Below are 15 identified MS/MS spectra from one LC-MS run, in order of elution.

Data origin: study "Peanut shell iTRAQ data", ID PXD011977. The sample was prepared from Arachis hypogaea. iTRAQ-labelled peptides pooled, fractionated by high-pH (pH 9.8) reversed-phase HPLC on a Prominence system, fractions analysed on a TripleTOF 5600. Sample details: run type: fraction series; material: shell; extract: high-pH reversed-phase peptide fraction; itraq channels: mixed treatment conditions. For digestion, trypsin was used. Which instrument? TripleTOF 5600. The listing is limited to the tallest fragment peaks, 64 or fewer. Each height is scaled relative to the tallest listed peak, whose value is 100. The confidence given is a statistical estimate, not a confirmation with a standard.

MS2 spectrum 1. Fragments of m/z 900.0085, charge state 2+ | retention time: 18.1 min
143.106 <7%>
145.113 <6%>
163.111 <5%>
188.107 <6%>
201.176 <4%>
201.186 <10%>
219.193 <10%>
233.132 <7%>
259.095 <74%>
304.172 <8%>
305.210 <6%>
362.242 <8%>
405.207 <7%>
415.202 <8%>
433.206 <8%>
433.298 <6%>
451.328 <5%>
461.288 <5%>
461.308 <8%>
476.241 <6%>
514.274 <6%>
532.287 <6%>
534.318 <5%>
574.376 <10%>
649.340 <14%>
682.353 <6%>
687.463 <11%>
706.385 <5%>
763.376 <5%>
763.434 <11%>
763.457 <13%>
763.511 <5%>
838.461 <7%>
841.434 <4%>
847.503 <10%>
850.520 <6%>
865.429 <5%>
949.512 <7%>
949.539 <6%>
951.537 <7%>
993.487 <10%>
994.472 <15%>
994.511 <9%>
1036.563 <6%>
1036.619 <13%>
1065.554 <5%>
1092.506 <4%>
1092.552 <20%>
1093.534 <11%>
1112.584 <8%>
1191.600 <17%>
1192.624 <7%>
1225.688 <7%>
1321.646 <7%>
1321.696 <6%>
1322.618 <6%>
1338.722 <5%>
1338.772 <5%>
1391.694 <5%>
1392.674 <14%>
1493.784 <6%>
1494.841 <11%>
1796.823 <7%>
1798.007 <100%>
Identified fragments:
cleaved tag: 305.210
a2: 433.298
b2: 461.308
b3: 574.376
b4: 687.463
y5: 763.457
b5: 850.520
y7: 949.512
y8: 1112.584
y9: 1225.688
y10: 1338.772
Candidates, best first: {"[iTRAQ8plex]-GVILYGEPGTGK[iTRAQ8plex]": "90%"}

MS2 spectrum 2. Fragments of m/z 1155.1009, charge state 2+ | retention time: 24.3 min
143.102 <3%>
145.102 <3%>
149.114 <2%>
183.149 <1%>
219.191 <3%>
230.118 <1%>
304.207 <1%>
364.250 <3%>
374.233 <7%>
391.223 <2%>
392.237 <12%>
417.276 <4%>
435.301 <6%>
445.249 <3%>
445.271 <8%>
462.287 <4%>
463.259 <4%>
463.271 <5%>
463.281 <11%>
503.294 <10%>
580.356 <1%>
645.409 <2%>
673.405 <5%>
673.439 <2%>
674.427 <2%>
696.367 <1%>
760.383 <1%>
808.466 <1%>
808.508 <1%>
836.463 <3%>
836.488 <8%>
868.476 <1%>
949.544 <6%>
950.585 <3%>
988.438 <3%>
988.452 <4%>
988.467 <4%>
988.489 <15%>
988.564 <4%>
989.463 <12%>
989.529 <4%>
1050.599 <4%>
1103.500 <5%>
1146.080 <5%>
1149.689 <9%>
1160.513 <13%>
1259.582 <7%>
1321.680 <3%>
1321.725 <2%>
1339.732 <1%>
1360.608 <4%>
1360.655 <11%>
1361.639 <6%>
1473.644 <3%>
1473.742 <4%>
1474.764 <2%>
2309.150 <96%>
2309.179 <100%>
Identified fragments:
a1: 364.250
b1: 392.237
b2-H2O: 445.271
b2: 463.281
y5: 503.294
y7: 760.383
b5: 836.488
y10: 988.489
b7: 1050.599
y11: 1103.500
p-H2O++: 1146.080
b8: 1149.689
y12: 1160.513
y13: 1259.582
b10: 1321.725
y14: 1360.655
y15: 1473.742
Candidates, best first: {"[iTRAQ8plex]-SAPIYITVGDGGNQEGLASR": "99%"}

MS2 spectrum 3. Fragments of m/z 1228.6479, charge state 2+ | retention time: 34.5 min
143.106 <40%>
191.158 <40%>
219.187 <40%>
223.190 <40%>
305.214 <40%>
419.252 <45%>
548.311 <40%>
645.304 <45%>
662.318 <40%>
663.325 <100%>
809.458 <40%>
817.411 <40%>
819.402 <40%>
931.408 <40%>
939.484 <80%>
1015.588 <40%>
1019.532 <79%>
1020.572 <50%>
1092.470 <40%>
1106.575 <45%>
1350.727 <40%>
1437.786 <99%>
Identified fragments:
cleaved tag: 305.214
b1: 419.252
b3-H2O: 645.304
b3: 663.325
b5: 819.402
y5: 939.484
b7: 1019.532
b8: 1106.575
y9: 1350.727
y10: 1437.786
Candidates, best first: {"[iTRAQ8plex]-NEDGVSLSALNLMNQDK[iTRAQ8plex]": "90%"}

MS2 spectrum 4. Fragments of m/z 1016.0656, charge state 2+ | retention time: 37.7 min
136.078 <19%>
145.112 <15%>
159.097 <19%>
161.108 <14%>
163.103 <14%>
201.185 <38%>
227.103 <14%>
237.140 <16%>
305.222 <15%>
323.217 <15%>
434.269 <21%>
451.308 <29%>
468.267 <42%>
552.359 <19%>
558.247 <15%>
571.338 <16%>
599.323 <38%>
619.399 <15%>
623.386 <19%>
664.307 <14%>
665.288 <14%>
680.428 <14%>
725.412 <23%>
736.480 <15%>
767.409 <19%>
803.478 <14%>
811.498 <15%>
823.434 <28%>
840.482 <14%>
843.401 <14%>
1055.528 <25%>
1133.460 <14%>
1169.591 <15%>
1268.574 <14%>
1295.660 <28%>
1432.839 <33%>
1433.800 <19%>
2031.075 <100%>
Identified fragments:
Imm-Y: 136.078
y1: 451.308
b1: 468.267
y2: 552.359
b2: 599.323
y3: 623.386
y4: 736.480
b8: 1295.660
y10: 1432.839
Candidates, best first: {"[iTRAQ8plex]-YMPQNPFIIATK[iTRAQ8plex]": "90%"}

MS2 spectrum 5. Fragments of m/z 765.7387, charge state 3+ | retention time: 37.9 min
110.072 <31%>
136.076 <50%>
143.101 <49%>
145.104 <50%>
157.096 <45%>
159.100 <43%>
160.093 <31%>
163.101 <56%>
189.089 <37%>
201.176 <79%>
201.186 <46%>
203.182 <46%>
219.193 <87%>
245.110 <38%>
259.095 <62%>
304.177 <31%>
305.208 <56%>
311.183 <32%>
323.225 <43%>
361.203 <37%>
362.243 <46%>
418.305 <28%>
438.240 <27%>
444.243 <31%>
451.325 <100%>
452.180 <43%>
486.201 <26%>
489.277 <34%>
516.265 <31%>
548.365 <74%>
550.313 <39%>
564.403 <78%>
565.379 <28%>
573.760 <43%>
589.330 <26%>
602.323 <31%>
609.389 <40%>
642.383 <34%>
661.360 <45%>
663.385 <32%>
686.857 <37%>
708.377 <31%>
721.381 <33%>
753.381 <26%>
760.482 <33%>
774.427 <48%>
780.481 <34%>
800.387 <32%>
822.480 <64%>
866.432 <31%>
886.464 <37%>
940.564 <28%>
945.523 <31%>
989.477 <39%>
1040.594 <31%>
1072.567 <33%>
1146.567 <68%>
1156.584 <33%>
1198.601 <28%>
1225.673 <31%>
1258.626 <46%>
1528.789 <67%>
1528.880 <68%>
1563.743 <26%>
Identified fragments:
Imm-H: 110.072
y1: 451.325
b6++: 516.265
y2: 564.403
b2: 589.330
b9++: 686.857
b12++: 866.432
b7: 1146.567
Candidates, best first: {"[iTRAQ8plex]-HFQAENDILMEVIK[iTRAQ8plex]": "90%"}

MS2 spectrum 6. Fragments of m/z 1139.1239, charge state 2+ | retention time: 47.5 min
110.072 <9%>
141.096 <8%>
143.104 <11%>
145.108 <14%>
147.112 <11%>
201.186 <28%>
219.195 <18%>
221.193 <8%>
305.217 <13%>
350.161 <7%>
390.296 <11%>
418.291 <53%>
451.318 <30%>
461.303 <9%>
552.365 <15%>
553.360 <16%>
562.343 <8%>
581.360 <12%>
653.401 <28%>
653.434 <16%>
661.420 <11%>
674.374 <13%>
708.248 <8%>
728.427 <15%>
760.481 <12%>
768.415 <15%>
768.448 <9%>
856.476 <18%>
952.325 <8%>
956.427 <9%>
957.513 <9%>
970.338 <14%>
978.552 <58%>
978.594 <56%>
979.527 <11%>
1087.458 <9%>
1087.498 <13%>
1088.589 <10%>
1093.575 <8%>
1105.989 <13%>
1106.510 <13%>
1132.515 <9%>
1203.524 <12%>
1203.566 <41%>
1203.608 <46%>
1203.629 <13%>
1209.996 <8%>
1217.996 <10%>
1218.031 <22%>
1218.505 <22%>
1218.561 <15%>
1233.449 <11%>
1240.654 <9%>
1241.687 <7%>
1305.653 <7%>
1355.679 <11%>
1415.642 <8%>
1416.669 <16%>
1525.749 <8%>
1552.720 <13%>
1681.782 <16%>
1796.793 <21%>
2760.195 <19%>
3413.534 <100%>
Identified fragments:
b2: 461.303
b3: 562.343
b4: 661.420
b5: 760.481
y10: 1088.589
Candidates, best first: {"[iTRAQ8plex]-GVTVVVDNTFAPMVLSPAR": "90%"}

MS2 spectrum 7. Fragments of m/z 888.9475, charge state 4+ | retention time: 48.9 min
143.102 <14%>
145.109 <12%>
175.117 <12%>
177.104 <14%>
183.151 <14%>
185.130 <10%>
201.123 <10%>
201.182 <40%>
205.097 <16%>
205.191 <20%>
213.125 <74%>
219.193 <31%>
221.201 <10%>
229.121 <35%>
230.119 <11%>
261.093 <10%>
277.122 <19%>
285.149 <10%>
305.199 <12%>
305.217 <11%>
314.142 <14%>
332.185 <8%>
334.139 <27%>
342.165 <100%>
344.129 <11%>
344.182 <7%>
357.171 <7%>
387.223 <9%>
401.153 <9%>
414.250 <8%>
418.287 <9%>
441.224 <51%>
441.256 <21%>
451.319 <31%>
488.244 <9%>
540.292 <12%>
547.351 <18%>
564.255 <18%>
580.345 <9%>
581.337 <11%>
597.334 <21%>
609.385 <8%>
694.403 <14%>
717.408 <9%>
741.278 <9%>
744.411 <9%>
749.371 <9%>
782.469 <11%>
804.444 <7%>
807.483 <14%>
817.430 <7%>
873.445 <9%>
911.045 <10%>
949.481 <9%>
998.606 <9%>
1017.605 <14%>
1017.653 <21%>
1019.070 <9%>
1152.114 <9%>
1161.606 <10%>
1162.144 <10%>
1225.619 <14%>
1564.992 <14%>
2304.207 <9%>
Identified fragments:
a2: 185.130
b2: 213.125
GFE internal: 334.139
b3: 342.165
PMD internal: 344.129
y1: 451.319
b5: 540.292
GGK[iTRAQ8plex] internal: 547.351
b6: 597.334
y3: 694.403
y4: 807.483
y18+++: 817.430
b8: 873.445
y12++: 911.045
y6: 1017.605
y14++: 1019.070
y17-H2O: 2304.207
Candidates, best first: {"[Acetyl]-AVEVVGFEMVQGPMDTGAEGGK[iTRAQ8plex]PILNEK[iTRAQ8plex]": "90%"}

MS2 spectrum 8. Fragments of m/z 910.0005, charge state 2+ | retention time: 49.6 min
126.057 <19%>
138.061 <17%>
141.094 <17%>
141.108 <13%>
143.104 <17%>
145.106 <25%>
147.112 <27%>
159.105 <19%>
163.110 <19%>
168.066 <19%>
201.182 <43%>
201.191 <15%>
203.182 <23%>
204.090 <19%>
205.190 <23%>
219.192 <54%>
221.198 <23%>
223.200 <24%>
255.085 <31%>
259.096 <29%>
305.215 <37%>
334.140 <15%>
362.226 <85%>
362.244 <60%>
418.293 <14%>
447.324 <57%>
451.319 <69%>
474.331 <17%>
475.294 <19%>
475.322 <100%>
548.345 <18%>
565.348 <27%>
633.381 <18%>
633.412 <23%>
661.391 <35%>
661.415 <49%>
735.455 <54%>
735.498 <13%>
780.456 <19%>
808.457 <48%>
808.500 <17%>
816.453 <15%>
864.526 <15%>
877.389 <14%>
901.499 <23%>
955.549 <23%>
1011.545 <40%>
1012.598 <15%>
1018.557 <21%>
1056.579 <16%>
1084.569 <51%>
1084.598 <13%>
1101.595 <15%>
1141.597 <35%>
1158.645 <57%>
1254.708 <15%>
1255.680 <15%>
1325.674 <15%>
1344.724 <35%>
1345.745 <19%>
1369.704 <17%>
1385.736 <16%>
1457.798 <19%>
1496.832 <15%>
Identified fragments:
cleaved tag: 305.215
FEG internal: 334.140
a2: 447.324
y1: 451.319
b2: 475.322
y2-NH3: 548.345
a3: 633.412
b3: 661.391
y3-NH3: 661.415
y4: 735.455
b4: 808.457
y5: 864.526
p-NH3++: 901.499
b5: 955.549
a6: 1056.579
b6: 1084.569
b7: 1141.597
y7: 1158.645
y8: 1344.724
y9: 1457.798
Candidates, best first: {"[iTRAQ8plex]-GIWFFEGLNK[iTRAQ8plex]": "99%"}

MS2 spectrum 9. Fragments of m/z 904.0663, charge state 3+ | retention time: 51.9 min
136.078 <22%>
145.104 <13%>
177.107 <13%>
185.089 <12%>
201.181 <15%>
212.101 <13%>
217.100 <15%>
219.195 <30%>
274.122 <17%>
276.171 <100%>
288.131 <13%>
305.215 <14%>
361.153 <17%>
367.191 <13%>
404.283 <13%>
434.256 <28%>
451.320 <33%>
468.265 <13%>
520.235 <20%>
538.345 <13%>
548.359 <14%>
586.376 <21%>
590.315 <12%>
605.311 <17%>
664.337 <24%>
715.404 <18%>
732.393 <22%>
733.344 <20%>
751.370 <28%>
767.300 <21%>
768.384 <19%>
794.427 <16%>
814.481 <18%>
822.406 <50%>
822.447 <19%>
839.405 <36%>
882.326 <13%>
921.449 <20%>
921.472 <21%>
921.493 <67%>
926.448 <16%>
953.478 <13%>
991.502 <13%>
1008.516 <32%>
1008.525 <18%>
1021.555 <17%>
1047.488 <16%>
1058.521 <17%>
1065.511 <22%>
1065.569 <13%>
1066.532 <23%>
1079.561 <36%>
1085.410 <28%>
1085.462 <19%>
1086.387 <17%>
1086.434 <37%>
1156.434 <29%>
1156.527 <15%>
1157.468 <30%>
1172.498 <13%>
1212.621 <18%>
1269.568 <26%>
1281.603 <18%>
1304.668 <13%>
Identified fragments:
y2: 276.171
cleaved tag: 305.215
b1: 434.256
y4: 520.235
b3: 664.337
b4: 751.370
b5: 822.406
b6: 921.493
b7: 1008.516
y9: 1085.410
b9: 1212.621
b10-H2O: 1281.603
Candidates, best first: {"[iTRAQ8plex]-ETESAVSGFSAALAGFDMDEDTR": "90%"}

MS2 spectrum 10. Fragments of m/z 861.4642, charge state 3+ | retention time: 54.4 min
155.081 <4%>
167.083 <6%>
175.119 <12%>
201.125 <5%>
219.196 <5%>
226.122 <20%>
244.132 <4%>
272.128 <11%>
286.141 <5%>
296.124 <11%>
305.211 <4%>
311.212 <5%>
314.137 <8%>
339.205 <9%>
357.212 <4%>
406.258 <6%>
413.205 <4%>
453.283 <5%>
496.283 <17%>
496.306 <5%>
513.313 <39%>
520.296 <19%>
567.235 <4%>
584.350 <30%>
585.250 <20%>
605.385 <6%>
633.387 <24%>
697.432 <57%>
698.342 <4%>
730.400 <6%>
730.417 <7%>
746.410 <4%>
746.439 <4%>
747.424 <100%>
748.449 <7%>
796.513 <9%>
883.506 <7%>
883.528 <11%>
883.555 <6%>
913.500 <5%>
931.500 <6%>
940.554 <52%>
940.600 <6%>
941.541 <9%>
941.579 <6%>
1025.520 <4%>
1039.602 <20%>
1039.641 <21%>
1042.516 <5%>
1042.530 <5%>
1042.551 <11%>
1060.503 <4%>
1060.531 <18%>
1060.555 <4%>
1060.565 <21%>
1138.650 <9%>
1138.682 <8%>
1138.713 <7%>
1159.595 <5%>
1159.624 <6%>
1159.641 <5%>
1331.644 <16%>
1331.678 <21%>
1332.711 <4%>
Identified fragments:
PG internal: 155.081
y1: 175.119
EVG internal: 286.141
PSE-H2O internal: 296.124
cleaved tag: 305.211
PSE internal: 314.137
GSVL internal: 357.212
b1: 406.258
PSEV internal: 413.205
y5-NH3: 496.283
y5: 513.313
b2: 520.296
y6: 584.350
PSEVGD internal: 585.250
a3: 605.385
b3: 633.387
y7: 697.432
b4-NH3: 730.400
b4: 747.424
y8: 796.513
y9: 883.528
b6-H2O: 913.500
b6: 931.500
y10: 940.554
y11: 1039.641
b7-H2O: 1042.551
b7: 1060.555
y12: 1138.682
b8: 1159.624
b10: 1331.678
Candidates, best first: {"[iTRAQ8plex]-TNLNPSEVGDIVVGSVLAPGALR": "99%"}

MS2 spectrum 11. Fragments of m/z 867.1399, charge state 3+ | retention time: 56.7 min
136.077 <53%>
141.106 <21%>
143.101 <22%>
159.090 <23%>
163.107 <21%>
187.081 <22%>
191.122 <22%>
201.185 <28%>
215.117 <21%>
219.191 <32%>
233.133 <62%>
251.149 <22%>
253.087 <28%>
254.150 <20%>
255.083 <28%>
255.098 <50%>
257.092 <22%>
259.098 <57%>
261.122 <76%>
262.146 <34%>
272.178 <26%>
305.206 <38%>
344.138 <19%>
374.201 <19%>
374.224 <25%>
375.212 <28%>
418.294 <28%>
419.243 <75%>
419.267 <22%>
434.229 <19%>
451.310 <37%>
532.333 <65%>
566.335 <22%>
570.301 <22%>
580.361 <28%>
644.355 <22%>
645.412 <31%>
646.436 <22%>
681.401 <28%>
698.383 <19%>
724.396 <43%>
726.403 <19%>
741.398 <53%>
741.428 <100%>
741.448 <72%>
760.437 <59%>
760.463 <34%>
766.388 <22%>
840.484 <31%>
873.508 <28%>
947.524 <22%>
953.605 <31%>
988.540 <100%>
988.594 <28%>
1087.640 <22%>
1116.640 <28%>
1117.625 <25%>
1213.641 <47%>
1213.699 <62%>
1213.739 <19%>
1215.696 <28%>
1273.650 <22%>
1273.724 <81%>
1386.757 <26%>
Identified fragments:
Imm-Y: 136.077
y2: 262.146
y4: 434.229
b2: 532.333
b3: 645.412
y7-NH3: 724.396
y7: 741.428
b4: 760.463
y8: 840.484
b6: 988.540
b7: 1087.640
y10: 1116.640
y11: 1213.699
b10: 1386.757
Candidates, best first: {"[iTRAQ8plex]-NLIDLDVADLPYIVPPIATSR": "90%"}

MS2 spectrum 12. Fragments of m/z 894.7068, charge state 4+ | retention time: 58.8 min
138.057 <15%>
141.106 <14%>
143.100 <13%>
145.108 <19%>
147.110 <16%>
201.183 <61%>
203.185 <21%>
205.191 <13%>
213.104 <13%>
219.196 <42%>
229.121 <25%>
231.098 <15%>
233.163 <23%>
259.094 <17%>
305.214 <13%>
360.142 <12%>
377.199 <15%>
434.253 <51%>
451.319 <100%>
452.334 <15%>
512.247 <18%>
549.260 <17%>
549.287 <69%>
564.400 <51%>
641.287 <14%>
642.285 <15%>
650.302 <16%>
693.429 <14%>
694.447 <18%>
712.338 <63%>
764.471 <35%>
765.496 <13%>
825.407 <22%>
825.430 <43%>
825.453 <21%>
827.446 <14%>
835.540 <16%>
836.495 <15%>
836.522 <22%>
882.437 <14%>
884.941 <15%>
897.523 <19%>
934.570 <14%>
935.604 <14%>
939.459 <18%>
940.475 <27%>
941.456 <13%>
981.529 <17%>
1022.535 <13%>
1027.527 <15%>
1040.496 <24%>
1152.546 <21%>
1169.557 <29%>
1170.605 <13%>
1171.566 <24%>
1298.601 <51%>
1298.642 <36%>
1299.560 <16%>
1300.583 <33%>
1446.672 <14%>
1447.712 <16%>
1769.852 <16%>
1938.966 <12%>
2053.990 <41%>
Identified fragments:
cleaved tag: 305.214
y1: 451.319
y2: 564.400
y3-NH3: 694.447
b11++: 827.446
b5: 882.437
b12++: 884.941
y5: 897.523
b6: 981.529
b15++: 1027.527
b14: 1938.966
b15: 2053.990
Candidates, best first: {"[iTRAQ8plex]-DLSDFVFFHQLDVADPASVASLADFIK[iTRAQ8plex]": "90%"}

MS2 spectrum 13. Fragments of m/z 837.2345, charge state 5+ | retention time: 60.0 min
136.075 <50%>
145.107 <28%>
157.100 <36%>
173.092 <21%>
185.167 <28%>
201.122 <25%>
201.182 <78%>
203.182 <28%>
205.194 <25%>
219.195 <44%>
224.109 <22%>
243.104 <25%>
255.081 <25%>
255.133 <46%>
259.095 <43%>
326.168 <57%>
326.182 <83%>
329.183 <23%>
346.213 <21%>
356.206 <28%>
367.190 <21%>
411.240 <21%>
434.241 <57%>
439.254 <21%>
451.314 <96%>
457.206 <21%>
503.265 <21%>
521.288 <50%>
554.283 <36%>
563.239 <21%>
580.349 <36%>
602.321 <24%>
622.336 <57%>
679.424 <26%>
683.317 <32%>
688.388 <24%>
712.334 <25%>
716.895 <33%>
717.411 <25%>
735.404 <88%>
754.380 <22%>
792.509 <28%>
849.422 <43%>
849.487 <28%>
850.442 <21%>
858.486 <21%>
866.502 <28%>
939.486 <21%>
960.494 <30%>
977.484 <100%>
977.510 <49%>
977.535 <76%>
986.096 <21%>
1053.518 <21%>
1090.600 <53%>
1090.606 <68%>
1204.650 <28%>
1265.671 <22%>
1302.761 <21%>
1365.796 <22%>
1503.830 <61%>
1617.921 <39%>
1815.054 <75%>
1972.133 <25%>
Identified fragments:
PDI internal: 326.168
PDIL internal: 439.254
y1: 451.314
b2-H2O: 503.265
b2: 521.288
b3: 622.336
y3: 679.424
y9++: 688.388
y10++: 716.895
b4-H2O: 717.411
b4: 735.404
y4: 792.509
y13-H2O++: 849.487
y13++: 858.486
b6-NH3: 960.494
b6: 977.510
y16++: 986.096
b7: 1090.606
b9: 1302.761
y11: 1503.830
y14: 1815.054
Candidates, best first: {"[iTRAQ8plex]-ESTLNQLLVEMDGFGTTAGVVVLAGTNRPDILDK[iTRAQ8plex]": "90%"}

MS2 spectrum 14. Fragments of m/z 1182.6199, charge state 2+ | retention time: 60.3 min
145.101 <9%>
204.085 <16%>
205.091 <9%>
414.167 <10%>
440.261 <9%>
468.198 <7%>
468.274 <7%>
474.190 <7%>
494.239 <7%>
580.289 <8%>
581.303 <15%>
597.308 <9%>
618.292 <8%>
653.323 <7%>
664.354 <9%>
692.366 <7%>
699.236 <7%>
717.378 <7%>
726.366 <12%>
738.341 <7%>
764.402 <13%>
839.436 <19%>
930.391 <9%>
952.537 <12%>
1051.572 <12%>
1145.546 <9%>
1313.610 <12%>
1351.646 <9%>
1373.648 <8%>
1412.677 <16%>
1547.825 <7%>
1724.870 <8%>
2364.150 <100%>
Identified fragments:
b1: 468.274
b2: 597.308
y5: 664.354
b3: 726.366
b4: 839.436
b5: 952.537
b6: 1051.572
y12: 1313.610
y13: 1412.677
Candidates, best first: {"[iTRAQ8plex]-YEELLVAGGAMYVEVFNR": "90%"}

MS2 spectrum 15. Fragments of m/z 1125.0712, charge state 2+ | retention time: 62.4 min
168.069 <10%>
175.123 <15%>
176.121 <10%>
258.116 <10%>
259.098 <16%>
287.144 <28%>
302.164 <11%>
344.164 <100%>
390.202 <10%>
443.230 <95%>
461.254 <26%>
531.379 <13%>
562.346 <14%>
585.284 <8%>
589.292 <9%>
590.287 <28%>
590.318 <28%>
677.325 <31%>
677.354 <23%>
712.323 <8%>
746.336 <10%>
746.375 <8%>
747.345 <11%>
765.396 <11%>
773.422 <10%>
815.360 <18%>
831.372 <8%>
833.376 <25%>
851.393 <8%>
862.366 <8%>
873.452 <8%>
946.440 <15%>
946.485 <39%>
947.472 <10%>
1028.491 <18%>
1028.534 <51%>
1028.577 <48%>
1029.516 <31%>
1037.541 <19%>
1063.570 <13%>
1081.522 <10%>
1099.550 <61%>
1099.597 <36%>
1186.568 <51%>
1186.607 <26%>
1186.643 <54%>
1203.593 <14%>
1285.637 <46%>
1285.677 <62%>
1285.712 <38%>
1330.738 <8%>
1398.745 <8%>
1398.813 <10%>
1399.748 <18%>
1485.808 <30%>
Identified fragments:
b2: 287.144
b3: 344.164
y4: 390.202
b4: 443.230
y5: 461.254
y12-NH3++: 585.284
b6: 677.325
b8-H2O: 833.376
b8: 851.393
b9-H2O: 946.485
y10: 1028.534
b10: 1063.570
y12: 1186.607
b12-H2O: 1203.593
y13: 1285.677
y14: 1398.745
y15: 1485.808
Candidates, best first: {"[Acetyl]-MLGVFSSSIVSAPEELVAAGSR": "99%"}